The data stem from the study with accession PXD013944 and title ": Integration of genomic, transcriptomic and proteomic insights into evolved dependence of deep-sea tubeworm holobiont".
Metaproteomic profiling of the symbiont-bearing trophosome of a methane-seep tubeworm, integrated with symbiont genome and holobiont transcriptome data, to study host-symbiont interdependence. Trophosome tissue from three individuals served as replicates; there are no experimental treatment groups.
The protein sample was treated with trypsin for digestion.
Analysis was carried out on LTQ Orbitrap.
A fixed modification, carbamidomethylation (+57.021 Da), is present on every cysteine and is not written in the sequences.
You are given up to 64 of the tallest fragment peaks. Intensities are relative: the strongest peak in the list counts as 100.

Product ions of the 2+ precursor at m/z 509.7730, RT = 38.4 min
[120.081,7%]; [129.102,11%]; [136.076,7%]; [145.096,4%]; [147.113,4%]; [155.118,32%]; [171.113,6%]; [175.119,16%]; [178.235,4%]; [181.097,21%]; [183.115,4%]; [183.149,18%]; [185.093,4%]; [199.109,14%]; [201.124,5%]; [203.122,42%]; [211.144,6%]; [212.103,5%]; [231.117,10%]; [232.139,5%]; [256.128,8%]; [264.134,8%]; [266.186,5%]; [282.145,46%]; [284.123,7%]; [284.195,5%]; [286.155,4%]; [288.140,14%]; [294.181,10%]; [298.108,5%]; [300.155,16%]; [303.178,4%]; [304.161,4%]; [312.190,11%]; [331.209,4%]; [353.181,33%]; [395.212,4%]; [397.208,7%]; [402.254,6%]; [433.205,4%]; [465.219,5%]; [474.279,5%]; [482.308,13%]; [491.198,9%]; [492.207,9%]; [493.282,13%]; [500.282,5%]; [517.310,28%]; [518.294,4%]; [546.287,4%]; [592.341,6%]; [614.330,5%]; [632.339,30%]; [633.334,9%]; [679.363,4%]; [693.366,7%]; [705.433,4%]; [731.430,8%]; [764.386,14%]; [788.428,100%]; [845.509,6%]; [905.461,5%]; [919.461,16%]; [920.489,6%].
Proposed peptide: VMGVDTLAGR
How sure: 99%
Formula: C42H75N13O14S
Monoisotopic mass: 1017.5277 Da
Error: +3.7 ppm
Share of listed intensity explained: 38%
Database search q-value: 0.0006
Order taken from the database: T6-L7
Explained peaks: 175.119: y1, 232.139: y2, 303.178: y3, 517.310: y5, 632.339: y6, 788.428: y8, 919.461: y9, 231.117: b2, 288.140: b3, 286.155: y3-NH3, 500.282: y5-NH3, 614.330: y6-H2O, 203.122: a2